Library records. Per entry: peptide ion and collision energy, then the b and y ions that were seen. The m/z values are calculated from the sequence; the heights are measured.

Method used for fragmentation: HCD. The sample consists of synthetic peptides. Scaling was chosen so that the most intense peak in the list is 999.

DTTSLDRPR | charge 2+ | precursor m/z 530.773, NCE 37
175.119 = 270 y1 / 217.082 = 210 b2 / 272.172 = 390 y2 / 318.130 = 30 b3 / 328.696 = 40 y5(2+) / 372.212 = 110 y6(2+)
405.162 = 40 b4 / 422.735 = 290 y7(2+) / 428.273 = 410 y3 / 473.259 = 999 y8(2+) / 518.246 = 30 b5 / 543.300 = 110 y4
633.273 = 20 b6 / 656.384 = 90 y5 / 743.416 = 210 y6 / 789.374 = 100 b7 / 844.464 = 150 y7 / 886.427 = 40 b8

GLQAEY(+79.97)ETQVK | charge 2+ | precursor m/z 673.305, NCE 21
147.113 = 110 y1 / 171.113 = 150 b2 / 246.181 = 100 y2 / 299.171 = 500 b3 / 370.208 = 230 b4 / 374.240 = 50 y3
475.287 = 80 y4 / 488.705 = 40 y7(2+) / 499.251 = 150 b5 / 588.253 = 999 y9(2+) / 604.330 = 90 y5 / 644.795 = 40 y10(2+)
742.281 = 40 b6 / 847.360 = 370 y6 / 871.323 = 30 b7 / 972.371 = 10 b8 / 976.402 = 390 y7 / 1047.439 = 989 y8
1100.430 = 50 b9 / 1175.498 = 30 y9 / 1199.498 = 90 b10

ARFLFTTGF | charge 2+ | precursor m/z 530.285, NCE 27
166.086 = 909 y1 / 223.108 = 999 y2 / 228.146 = 30 b2 / 318.187 = 10 b5(2+) / 324.155 = 250 y3 / 368.711 = 20 b6(2+)
375.214 = 20 b3 / 419.235 = 10 b7(2+) / 425.203 = 90 y4 / 488.298 = 250 b4 / 572.271 = 50 y5 / 635.366 = 490 b5
736.414 = 529 b6 / 837.462 = 849 b7 / 894.483 = 769 b8

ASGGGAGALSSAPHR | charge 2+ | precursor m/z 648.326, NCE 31
159.076 = 55 b2 / 175.119 = 185 y1 / 216.098 = 19 b3 / 312.178 = 37 y2 / 330.141 = 166 b5 / 401.178 = 111 b6
409.231 = 555 y3 / 458.199 = 92 b7 / 480.268 = 204 y4 / 483.759 = 37 y10(2+) / 529.237 = 111 b8 / 540.781 = 37 y12(2+)
567.300 = 370 y5 / 569.292 = 222 y13(2+) / 612.808 = 111 y14(2+) / 642.321 = 92 b9 / 654.332 = 980 y6 / 767.416 = 814 y7
816.385 = 37 b11 / 838.453 = 333 y8 / 887.422 = 37 b12 / 895.474 = 999 y9 / 966.512 = 204 y10 / 1023.533 = 185 y11
1080.554 = 37 y12 / 1137.576 = 111 y13

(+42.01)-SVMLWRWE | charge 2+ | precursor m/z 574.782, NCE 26
148.060 = 100 y1 / 229.118 = 220 b2 / 334.140 = 120 y2 / 360.159 = 739 b3 / 395.206 = 70 y5(2+) / 460.726 = 170 y6(2+)
473.243 = 160 b4 / 490.241 = 230 y3 / 501.255 = 130 b7(2+) / 676.320 = 999 y4 / 789.404 = 719 y5 / 815.423 = 240 b6
920.445 = 290 y6 / 1001.503 = 80 b7

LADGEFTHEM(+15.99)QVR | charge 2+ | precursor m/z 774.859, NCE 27
175.119 = 170 y1 / 185.128 = 200 b2 / 300.155 = 130 b3 / 402.246 = 80 y3 / 486.219 = 90 b5 / 532.253 = 170 y8(2+)
549.281 = 230 y4 / 596.774 = 110 y9(2+) / 625.285 = 999 y10(2+) / 633.288 = 140 b6 / 678.324 = 320 y5 / 682.799 = 899 y11(2+)
718.317 = 400 y12(2+) / 734.336 = 200 b7 / 815.383 = 579 y6 / 871.394 = 120 b8 / 916.431 = 450 y7 / 1000.437 = 160 b9
1063.499 = 480 y8 / 1364.590 = 130 y11 / 1374.599 = 140 b12

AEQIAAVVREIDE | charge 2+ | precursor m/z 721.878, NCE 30
148.060 = 170 y1 / 201.087 = 270 b2 / 263.087 = 180 y2 / 329.146 = 839 b3 / 376.171 = 20 y3 / 442.230 = 190 b4
501.267 = 20 y9(2+) / 513.267 = 120 b5 / 584.304 = 100 b6 / 661.315 = 240 y5 / 683.372 = 60 b7 / 760.384 = 390 y6
859.452 = 390 y7 / 930.489 = 689 y8 / 938.542 = 60 b9 / 1001.526 = 999 y9 / 1067.584 = 110 b10 / 1114.610 = 300 y10
1180.668 = 90 b11 / 1242.669 = 60 y11 / 1295.695 = 20 b12

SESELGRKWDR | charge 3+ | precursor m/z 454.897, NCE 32
175.119 = 180 y1 / 217.082 = 170 b2 / 409.225 = 70 y6(2+) / 465.767 = 180 y7(2+) / 476.225 = 20 y3 / 530.288 = 100 y8(2+)
573.804 = 999 y9(2+) / 604.320 = 30 y4 / 638.326 = 120 y10(2+)

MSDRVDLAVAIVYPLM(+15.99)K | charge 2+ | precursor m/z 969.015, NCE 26
504.285 = 999 y4 / 667.348 = 500 y5 / 1270.682 = 500 b12 / 1433.746 = 749 b13

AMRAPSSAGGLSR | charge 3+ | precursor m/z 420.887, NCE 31
175.119 = 180 y1 / 188.121 = 20 y3(2+) / 215.615 = 20 b4(2+) / 216.632 = 10 y4(2+) / 262.151 = 160 y2 / 264.142 = 50 b5(2+)
307.658 = 10 b6(2+) / 351.174 = 30 b7(2+) / 359.186 = 80 b3 / 375.235 = 90 y3 / 430.223 = 140 b4 / 432.257 = 230 y4
489.278 = 999 y5 / 500.256 = 10 b11(2+) / 529.789 = 70 y11(2+) / 560.315 = 220 y6 / 595.309 = 60 y12(2+) / 614.308 = 100 b6
647.347 = 110 y7 / 701.340 = 180 b7 / 734.379 = 30 y8 / 772.377 = 20 b8

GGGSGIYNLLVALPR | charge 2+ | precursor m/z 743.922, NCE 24
175.119 = 10 y1 / 259.104 = 60 b4 / 272.172 = 529 y2 / 316.125 = 100 b5 / 385.256 = 350 y3 / 429.209 = 220 b6
456.293 = 529 y4 / 529.821 = 10 y9(2+) / 555.361 = 420 y5 / 592.273 = 100 b7 / 658.390 = 20 y12(2+) / 668.445 = 430 y6
686.901 = 20 y13(2+) / 706.315 = 40 b8 / 781.529 = 200 y7 / 819.400 = 100 b9 / 895.572 = 430 y8 / 932.484 = 100 b10
1031.552 = 120 b11 / 1058.636 = 999 y9 / 1102.589 = 110 b12 / 1171.720 = 70 y10 / 1215.673 = 100 b13 / 1228.741 = 110 y11

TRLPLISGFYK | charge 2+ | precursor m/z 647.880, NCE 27
147.113 = 450 y1 / 258.156 = 160 b2 / 310.176 = 629 y2 / 371.240 = 90 b3 / 419.761 = 40 b8(2+) / 457.245 = 80 y3
493.295 = 100 b9(2+) / 514.266 = 120 y4 / 574.827 = 50 b10(2+) / 581.377 = 130 b5 / 601.298 = 370 y5 / 694.461 = 430 b6
714.382 = 110 y6 / 781.493 = 150 b7 / 827.466 = 40 y7 / 838.515 = 430 b8 / 924.519 = 260 y8 / 985.583 = 999 b9
1037.603 = 260 y9 / 1148.646 = 659 b10